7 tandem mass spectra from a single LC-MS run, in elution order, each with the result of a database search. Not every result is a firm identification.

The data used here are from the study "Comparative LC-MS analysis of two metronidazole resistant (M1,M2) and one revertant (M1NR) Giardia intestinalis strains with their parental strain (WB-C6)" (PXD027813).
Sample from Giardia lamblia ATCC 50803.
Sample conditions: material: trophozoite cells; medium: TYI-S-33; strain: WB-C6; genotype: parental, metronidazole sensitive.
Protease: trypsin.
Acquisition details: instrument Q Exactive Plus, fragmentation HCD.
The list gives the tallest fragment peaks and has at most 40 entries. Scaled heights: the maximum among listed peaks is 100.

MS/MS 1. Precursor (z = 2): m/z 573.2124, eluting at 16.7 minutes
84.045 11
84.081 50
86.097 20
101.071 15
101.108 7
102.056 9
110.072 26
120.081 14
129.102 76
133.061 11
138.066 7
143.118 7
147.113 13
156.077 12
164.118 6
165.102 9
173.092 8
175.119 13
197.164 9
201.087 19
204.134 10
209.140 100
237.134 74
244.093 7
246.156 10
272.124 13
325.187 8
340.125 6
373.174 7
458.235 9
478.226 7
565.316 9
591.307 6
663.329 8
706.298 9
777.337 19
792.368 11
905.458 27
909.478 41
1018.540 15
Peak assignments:
E-H2O immonium: 84.05
K-NH3 immonium: 84.08
K immonium: 101.11
E immonium: 102.06
F immonium: 120.08
y_1-H2O: 129.10
y_1: 147.11
Proposed sequence: FC[+57.0215]EGAC[+57.0215]NC[+57.0215]K
Reliability: tentative

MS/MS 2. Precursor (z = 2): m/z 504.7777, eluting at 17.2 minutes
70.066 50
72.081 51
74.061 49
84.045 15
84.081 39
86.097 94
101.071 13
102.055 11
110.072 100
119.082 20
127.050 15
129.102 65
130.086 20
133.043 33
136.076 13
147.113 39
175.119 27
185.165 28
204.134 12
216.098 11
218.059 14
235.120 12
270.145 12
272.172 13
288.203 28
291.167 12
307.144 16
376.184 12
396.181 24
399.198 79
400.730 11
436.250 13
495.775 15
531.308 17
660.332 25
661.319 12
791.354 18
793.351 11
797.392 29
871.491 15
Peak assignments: no assignments
Proposed sequence: unidentified

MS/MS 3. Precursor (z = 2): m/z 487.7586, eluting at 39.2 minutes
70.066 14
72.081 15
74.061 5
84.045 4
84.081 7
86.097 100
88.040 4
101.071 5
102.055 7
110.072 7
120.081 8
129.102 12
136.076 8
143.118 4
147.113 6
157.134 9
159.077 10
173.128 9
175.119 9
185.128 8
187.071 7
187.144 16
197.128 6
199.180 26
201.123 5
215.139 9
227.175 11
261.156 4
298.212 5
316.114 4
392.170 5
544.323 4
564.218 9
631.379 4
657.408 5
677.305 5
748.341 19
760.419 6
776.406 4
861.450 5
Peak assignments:
L/I immonium: 86.10
D immonium: 88.04
internal IA-CO: 157.13
y_1: 175.12
internal IA: 185.13
a_2: 199.18
b_2: 227.18
b_3: 298.21
y_3: 392.17
y_5: 564.22
y_6: 677.31
y_7: 748.34
Proposed sequence: IIAIGDGC[+57.0215]R
Reliability: fair

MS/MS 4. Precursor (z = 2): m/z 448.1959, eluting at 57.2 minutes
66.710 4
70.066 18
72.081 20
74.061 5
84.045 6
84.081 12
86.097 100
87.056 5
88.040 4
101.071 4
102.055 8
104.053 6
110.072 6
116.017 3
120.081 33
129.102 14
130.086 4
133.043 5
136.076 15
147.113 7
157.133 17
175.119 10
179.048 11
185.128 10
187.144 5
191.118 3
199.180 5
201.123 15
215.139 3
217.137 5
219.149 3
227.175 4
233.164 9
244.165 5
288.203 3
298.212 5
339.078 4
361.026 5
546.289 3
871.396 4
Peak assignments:
Q-NH3 immonium: 84.05
L/I immonium: 86.10
Q immonium: 101.07
M immonium: 104.05
C(cam) immonium: 133.04
a_2: 157.13
y_1: 179.05
b_2: 185.13
b_3: 298.21
y_2: 339.08
Proposed sequence: ALLMQC[+57.0215]C[+57.0215]
Reliability: speculative

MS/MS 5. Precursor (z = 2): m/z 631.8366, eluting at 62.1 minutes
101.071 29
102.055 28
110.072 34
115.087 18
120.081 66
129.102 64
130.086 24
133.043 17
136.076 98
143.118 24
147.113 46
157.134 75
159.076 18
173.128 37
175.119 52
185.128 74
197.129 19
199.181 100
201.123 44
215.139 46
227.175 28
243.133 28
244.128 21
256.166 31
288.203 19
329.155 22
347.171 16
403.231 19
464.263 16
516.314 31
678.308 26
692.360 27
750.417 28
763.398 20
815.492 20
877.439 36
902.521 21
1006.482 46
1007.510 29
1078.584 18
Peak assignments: no assignments
Proposed sequence: unassigned
Some peaks fit a peptide that may have been co-isolated: AAIENAC[+57.0215]MILR/2 at m/z 631.32, with y_1 175.12, b_3 256.17, y_2 288.20, y_5 692.36, y_6 763.40, y_7 877.44, y_8 1006.48

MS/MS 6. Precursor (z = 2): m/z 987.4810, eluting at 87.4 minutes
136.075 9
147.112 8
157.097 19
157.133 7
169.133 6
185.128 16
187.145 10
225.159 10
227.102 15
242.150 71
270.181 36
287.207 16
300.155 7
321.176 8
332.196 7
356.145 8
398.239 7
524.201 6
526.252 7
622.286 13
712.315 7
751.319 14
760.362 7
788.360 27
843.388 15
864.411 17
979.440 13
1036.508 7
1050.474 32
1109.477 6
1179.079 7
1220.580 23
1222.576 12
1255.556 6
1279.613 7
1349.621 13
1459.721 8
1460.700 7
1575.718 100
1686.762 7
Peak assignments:
y_1: 147.11
b_2: 157.10
internal IA-CO: 157.13
internal IA: 185.13
internal PE: 227.10
internal LQ: 242.15
b_3: 270.18
internal EGI: 300.16
y_3: 321.18
internal PEE: 356.15
b_4: 398.24
internal PEEGI: 526.25
y_5: 622.29
y_6: 751.32
y_14++: 788.36
y_15-H2O++: 843.39
y_7: 864.41
y_8: 979.44
y_9: 1050.47
y_11: 1220.58
y_12: 1349.62
y_14: 1575.72
y_15-NH3: 1686.76
Proposed sequence: GVLQPEEGIADIEWDSSK at M+1
Reliability: good

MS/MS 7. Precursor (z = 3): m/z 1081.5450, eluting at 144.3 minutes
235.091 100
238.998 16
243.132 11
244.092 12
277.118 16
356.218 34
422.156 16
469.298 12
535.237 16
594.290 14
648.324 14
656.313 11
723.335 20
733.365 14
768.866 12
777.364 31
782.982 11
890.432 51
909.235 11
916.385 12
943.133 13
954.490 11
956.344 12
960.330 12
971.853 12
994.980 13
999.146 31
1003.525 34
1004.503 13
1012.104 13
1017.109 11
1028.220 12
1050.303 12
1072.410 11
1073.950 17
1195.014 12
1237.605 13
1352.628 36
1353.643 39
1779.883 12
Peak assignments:
y_2: 235.09
b_2: 277.12
internal ELI: 356.22
internal YEE: 422.16
internal IIEI: 469.30
internal IYEE: 535.24
b_5: 594.29
b_6: 723.34
b_12: 1237.61
b_13: 1352.63
b_13 iso1: 1353.64
Proposed sequence: EFIGFEAGTTALDIANELIYEEIIEILSE
Reliability: tentative